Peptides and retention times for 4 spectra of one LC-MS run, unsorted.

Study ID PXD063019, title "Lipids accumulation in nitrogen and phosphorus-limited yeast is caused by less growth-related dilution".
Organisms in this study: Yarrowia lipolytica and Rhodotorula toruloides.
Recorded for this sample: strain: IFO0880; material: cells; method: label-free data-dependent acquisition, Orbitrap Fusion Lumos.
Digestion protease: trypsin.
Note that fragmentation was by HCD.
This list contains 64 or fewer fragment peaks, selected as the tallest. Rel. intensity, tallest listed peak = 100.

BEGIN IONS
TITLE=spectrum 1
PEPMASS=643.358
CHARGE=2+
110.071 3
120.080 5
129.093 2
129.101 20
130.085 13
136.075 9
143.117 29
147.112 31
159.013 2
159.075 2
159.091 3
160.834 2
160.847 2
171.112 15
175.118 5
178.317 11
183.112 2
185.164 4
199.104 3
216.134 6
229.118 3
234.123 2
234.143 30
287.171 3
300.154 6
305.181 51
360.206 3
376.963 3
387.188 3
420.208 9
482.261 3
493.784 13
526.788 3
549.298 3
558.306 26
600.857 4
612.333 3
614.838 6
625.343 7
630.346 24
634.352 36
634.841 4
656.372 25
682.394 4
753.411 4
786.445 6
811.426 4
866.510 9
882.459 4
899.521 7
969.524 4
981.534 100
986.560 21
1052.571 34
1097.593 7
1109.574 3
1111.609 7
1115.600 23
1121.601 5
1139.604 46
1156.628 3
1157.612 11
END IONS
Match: GLESLRPLDASK
Match probability: 0.99
Close rivals: none in contention
Assigned peaks:
b9	981.534
y3	305.181
b11	1139.604
parent-H2O^2+	634.352
b10	1052.571
y1	147.112
y2	234.143
a2	143.117
y10^2+	558.306
b6	656.372
y6	630.346
y10	1115.600
y9	986.560
y1-H2O	129.101
b2	171.112
y9^2+	493.784
y1-NH3	130.085
b8	866.510
y4	420.208
a11	1111.609
y10-H2O	1097.593
y8	899.521
y7	786.445
y2-H2O	216.134
b3	300.154
b11-H2O	1121.601
y9-NH3	969.524
parent-NH3^2+	634.841
b10^2+	526.788
y10-H2O^2+	549.298
b5-H2O	482.261
y3-H2O	287.171
b4	387.188
y6-H2O	612.333
int LD	229.118
int AS	159.075
RT (min): 58.9

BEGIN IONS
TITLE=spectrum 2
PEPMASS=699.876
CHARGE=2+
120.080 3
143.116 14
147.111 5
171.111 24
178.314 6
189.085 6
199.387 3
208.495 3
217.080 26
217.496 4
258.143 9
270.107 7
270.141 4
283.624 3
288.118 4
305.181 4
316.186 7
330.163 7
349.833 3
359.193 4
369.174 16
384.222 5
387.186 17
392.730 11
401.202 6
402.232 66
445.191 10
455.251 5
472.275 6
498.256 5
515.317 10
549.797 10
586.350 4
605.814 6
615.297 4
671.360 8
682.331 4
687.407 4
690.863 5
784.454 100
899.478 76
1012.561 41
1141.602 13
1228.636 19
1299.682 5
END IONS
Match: VASEIDPTALPSAK
Match probability: 0.99
Close rivals: none in contention
Assigned peaks:
y8	784.454
y9	899.478
y4	402.232
y10	1012.561
int SE	217.080
b2	171.111
y12	1228.636
b4	387.186
b4-H2O	369.174
a2	143.116
y11	1141.602
y8^2+	392.730
int SEID	445.191
y5	515.317
b3	258.143
int ASE-H2O	270.107
int SEI	330.163
y12-H2O^2+	605.814
int ASEI	401.202
int SE-CO	189.085
y13	1299.682
parent-H2O^2+	690.863
y4-H2O	384.222
y1	147.111
y6	586.350
b6	615.297
int ASE	288.118
y7	687.407
int PTA	270.141
a4	359.193
y3	305.181
RT (min): 49.9

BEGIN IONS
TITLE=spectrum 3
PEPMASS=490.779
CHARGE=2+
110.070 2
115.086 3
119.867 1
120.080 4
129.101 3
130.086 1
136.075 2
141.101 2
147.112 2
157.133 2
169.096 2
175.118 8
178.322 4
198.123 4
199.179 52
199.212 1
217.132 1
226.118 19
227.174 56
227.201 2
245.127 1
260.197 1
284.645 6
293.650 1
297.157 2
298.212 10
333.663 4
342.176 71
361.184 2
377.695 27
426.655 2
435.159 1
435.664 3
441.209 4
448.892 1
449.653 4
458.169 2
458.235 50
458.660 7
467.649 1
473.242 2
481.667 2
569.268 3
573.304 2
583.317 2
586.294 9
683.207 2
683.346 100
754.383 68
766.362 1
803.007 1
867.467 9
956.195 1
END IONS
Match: LLAPQPGER
Match probability: 0.99
Close rivals: none in contention
Assigned peaks:
y6	683.346
y6^2+	342.176
y7	754.383
b2	227.174
a2	199.179
y4	458.235
y7^2+	377.695
int PQ	226.118
b3	298.212
y8	867.467
y5	586.294
y1	175.118
y5-H2O^2+	284.645
y4-NH3	441.209
y6-NH3^2+	333.663
int PQ-CO	198.123
y5-NH3	569.268
int APQ	297.157
int AP-CO	141.101
int AP	169.096
y3	361.184
y5^2+	293.650
RT (min): 32.2

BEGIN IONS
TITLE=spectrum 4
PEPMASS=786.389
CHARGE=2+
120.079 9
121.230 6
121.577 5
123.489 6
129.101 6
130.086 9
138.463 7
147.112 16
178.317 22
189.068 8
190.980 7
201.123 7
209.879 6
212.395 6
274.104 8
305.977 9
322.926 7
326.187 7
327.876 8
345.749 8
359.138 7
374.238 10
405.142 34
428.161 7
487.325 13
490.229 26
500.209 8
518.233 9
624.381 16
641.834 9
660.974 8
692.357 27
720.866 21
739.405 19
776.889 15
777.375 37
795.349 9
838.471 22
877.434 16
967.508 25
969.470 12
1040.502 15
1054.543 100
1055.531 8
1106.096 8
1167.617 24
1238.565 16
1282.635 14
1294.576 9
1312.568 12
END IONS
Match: MGTDISEVDHLNIK
Match probability: 0.99
Close rivals: none in contention
Assigned peaks:
y9	1054.543
parent-H2O^2+	777.375
b4	405.142
y12^2+	692.357
a5	490.229
y8	967.508
y10	1167.617
y7	838.471
y13^2+	720.866
y6	739.405
y1	147.112
y5	624.381
y11	1282.635
y4	487.325
b12	1312.568
y3	374.238
y1-NH3	130.086
b12-H2O	1294.576
y11^2+	641.834
b5	518.233
b5-H2O	500.209
b2	189.068
int GTD	274.104
int IS	201.123
y1-H2O	129.101
RT (min): 57.7